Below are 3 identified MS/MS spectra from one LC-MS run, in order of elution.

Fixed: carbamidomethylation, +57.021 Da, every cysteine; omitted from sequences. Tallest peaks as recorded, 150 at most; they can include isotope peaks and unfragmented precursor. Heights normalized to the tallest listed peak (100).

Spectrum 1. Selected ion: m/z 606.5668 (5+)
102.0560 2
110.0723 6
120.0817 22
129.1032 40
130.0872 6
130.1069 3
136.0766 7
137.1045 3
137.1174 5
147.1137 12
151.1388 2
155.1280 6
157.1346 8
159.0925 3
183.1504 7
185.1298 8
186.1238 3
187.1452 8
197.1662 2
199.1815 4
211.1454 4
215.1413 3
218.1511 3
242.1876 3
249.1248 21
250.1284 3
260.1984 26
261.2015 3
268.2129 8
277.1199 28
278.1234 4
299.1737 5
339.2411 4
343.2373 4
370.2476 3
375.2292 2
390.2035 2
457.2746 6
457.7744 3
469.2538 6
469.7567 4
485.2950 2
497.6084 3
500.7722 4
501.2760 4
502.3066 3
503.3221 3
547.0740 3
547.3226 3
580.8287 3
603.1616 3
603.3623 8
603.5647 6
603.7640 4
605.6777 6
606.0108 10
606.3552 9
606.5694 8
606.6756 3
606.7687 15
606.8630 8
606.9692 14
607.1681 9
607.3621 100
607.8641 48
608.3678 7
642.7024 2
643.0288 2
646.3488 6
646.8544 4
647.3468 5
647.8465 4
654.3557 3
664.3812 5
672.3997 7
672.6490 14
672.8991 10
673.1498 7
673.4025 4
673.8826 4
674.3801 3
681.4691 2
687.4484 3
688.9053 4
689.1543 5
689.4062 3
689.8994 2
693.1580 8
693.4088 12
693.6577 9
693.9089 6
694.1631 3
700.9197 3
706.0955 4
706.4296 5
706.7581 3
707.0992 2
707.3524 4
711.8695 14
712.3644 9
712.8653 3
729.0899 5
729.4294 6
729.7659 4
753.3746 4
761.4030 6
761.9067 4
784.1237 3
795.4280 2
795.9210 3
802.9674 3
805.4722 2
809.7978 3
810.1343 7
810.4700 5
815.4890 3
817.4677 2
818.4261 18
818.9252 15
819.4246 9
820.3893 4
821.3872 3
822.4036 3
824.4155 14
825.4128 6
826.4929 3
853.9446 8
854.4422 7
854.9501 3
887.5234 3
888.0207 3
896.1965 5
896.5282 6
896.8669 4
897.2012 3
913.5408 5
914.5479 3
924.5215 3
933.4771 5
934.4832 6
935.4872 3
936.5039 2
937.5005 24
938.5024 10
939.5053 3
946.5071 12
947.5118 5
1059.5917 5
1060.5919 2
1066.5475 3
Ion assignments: 102.0560 imm. E, 110.0723 imm. H, 129.1032 y1-H2O, 130.0872 y1-NH3, 130.1069 y1-H2O+i, 136.0766 imm. Y, 147.1137 y1, 242.1876 y2-H2O, 260.1984 y2, 261.2015 y2+i, 343.2373 b3, 375.2292 y3, 457.2746 y8(2+), 457.7744 y8(2+)+i, 503.3221 y4, 603.1616 p-NH3(5+), 603.3623 p-NH3(5+)+i, 603.5647 p-NH3(5+)+2i, 603.7640 p-NH3(5+)+3i, 606.5694 p(5+), 606.7687 p(5+)+i, 606.9692 p(5+)+2i, 607.1681 p(5+)+3i, 681.4691 b6, 687.4484 y6, 706.0955 b18(3+), 706.4296 b18(3+)+i, 706.7581 b18(3+)+2i, 707.0992 b18(3+)+3i, 729.0899 y19(3+), 729.4294 y19(3+)+i, 729.7659 y19(3+)+2i, 802.9674 y14(2+), 896.1965 y23(3+), 896.5282 y23(3+)+i, 896.8669 y23(3+)+2i, 897.2012 y23(3+)+3i, 913.5408 y8, 914.5479 y8+i
Ranking: {"KTIPIKYPLKEIVVIHQDPEALKDIK": 0.90}
Molecular formula: C142H238N34O38 | Share of listed intensity explained: 25%

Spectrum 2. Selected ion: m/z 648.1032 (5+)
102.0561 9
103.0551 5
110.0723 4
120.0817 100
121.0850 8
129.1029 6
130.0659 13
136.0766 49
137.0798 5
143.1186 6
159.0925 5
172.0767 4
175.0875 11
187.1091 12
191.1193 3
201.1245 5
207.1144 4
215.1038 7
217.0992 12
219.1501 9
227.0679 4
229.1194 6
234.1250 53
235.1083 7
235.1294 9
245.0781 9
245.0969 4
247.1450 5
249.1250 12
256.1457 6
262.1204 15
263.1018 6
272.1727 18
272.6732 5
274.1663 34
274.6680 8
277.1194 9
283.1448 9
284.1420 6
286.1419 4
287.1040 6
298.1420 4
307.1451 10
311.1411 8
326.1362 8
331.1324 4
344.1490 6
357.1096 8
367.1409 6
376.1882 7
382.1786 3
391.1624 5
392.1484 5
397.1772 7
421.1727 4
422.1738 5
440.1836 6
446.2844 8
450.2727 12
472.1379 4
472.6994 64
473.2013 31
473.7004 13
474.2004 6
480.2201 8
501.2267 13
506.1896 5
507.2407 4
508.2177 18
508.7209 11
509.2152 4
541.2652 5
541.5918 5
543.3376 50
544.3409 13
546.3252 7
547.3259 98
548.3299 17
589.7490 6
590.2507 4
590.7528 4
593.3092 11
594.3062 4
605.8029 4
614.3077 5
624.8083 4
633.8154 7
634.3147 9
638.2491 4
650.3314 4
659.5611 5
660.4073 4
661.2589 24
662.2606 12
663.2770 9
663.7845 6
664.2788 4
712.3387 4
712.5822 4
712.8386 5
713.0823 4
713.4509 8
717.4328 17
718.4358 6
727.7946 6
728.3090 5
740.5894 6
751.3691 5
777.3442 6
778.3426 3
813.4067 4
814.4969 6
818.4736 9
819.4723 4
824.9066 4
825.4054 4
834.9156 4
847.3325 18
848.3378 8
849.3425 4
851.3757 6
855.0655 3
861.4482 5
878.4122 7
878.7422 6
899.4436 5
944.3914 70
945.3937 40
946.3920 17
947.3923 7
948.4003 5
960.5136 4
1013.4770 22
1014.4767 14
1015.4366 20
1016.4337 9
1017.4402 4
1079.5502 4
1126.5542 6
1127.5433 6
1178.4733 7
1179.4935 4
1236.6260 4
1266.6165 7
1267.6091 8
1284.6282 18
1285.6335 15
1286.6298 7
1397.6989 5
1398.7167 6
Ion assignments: 102.0561 imm. E, 110.0723 imm. H, 120.0817 imm. F, 121.0850 imm. F+i, 129.1029 y1-H2O, 136.0766 imm. Y, 137.0798 imm. Y+i, 159.0925 imm. W, 187.1091 internal DV-CO, 201.1245 internal VE-CO, 207.1144 internal YA-CO, 215.1038 internal DV, 219.1501 internal VF-CO, 227.0679 internal ED-H2O, 229.1194 internal VE, 234.1250 a2, 235.1083 internal YA, 235.1294 a2+i, 245.0781 internal ED, 245.0969 b2-NH3, 247.1450 internal VF, 249.1250 internal FE-CO, 256.1457 internal PW-CO, 262.1204 b2, 263.1018 internal FD, 277.1194 internal FE, 283.1448 internal FY-CO, 284.1420 internal PW, 286.1419 internal DVA, 307.1451 y2, 311.1411 internal FY, 326.1362 internal EDV-H2O, 331.1324 y5(2+), 344.1490 internal EDV, 376.1882 internal FVE, 382.1786 internal FYA, 391.1624 b3, 392.1484 internal FED, 422.1738 internal EFY-H2O, 440.1836 internal EFY, 472.6994 y7(2+), 473.2013 y7(2+)+i, 473.7004 y7(2+)+2i, 474.2004 y7(2+)+3i, 501.2267 y4, 506.1896 b4, 508.2177 y8(2+), 508.7209 y8(2+)+i, 589.7490 y9(2+), 590.2507 y9(2+)+i, 590.7528 y9(2+)+2i, 638.2491 internal PWCGH, 661.2589 y5, 662.2606 y5+i, 663.2770 y10(2+), 663.7845 y10(2+)+i, 777.3442 y12(2+), 847.3325 y6, 848.3378 y6+i, 849.3425 y6+2i, 944.3914 y7, 945.3937 y7+i, 946.3920 y7+2i, 947.3923 y7+3i, 1015.4366 y8, 1016.4337 y8+i, 1017.4402 y8+2i
Ranking: {"NFEDVAFDEKKNVFVEFYAPWCGHCK": 0.99}
Molecular formula: C149H206N36O42S2 | Share of listed intensity explained: 55%

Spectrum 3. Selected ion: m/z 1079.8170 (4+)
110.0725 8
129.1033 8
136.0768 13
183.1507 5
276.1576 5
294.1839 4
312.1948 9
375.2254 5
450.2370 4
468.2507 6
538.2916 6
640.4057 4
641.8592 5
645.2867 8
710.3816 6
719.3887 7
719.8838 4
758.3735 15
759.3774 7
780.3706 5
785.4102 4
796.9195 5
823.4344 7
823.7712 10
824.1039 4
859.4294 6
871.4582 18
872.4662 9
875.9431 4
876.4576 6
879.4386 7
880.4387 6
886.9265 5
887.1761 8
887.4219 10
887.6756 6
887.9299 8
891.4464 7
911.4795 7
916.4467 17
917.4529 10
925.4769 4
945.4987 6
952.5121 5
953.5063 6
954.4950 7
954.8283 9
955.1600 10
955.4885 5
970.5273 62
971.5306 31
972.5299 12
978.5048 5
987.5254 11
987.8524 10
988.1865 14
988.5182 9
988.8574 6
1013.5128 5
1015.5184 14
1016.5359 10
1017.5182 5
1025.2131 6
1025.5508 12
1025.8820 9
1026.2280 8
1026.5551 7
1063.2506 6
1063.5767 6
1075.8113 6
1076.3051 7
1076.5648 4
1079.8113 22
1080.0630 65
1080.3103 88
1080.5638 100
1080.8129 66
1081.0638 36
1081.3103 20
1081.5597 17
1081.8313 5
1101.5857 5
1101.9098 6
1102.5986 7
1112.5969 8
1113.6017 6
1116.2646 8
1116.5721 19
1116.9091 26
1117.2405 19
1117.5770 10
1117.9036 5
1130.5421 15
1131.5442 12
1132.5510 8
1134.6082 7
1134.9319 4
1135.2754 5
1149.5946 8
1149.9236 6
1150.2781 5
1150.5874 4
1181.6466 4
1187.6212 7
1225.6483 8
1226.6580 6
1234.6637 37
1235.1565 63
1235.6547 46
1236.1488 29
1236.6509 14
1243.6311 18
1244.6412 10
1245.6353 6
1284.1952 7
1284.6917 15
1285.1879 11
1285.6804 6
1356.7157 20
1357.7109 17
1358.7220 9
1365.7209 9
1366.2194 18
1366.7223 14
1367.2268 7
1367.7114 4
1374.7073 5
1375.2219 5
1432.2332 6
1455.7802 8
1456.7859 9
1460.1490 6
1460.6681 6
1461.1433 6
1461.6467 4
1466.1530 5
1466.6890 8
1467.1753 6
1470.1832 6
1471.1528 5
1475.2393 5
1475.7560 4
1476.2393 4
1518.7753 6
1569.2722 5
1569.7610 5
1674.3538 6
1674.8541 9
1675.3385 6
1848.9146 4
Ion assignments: 110.0725 imm. H, 129.1033 y1-H2O, 136.0768 imm. Y, 276.1576 y2, 294.1839 internal PLT-H2O, 312.1948 internal PLT, 375.2254 y3, 538.2916 y4, 645.2867 b6, 719.3887 b14-H2O(2+), 719.8838 b14-H2O(2+)+i, 758.3735 b7, 759.3774 b7+i, 796.9195 y14(2+), 823.4344 y22(3+), 823.7712 y22(3+)+i, 824.1039 y22(3+)+2i, 859.4294 y7, 871.4582 b8, 872.4662 b8+i, 916.4467 y8, 917.4529 y8+i, 952.5121 b9-H2O, 953.5063 b9-NH3, 954.4950 b26(3+), 954.8283 b26(3+)+i, 955.1600 b26(3+)+2i, 955.4885 b26(3+)+3i, 970.5273 b9, 971.5306 b9+i, 972.5299 b9+2i, 987.5254 b27(3+), 987.8524 b27(3+)+i, 988.1865 b27(3+)+2i, 988.5182 b27(3+)+3i, 1015.5184 y9, 1025.2131 b28(3+), 1025.5508 b28(3+)+i, 1025.8820 b28(3+)+2i, 1079.8113 p(4+), 1080.0630 p(4+)+i, 1080.3103 p(4+)+2i, 1080.5638 p(4+)+3i, 1130.5421 y10, 1131.5442 y10+i, 1132.5510 y10+2i, 1225.6483 y22-H2O(2+), 1234.6637 y22(2+), 1235.1565 y22(2+)+i, 1235.6547 y22(2+)+2i, 1236.1488 y22(2+)+3i, 1243.6311 y11, 1244.6412 y11+i, 1245.6353 y11+2i, 1284.1952 y23(2+), 1284.6917 y23(2+)+i, 1285.1879 y23(2+)+2i, 1285.6804 y23(2+)+3i, 1356.7157 y12, 1357.7109 y12+i, 1358.7220 y12+2i, 1365.7209 y24(2+), 1366.2194 y24(2+)+i, 1366.7223 y24(2+)+2i, 1367.2268 y24(2+)+3i, 1455.7802 b14, 1456.7859 b14+i
Ranking: {"SNEGKELLVPLTSSMYVPGKLHDVEHVLIDVGTGYYVEK": 0.99}
Molecular formula: C195H307N47O61S | Share of listed intensity explained: 62%

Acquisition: This one is from Homo sapiens. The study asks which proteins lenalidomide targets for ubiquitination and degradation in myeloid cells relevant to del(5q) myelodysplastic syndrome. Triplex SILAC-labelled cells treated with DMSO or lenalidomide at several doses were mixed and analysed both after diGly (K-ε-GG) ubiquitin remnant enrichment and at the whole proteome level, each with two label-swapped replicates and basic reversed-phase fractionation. Sample conditions: extract: whole proteome; method: triplex SILAC (light/medium/heavy), basic reversed-phase fractionation, Q Exactive; silac mix: light DMSO, medium lenalidomide 1 uM, heavy lenalidomide 10 uM; fraction: 21. Enzyme: trypsin. Peptides were fragmented with HCD.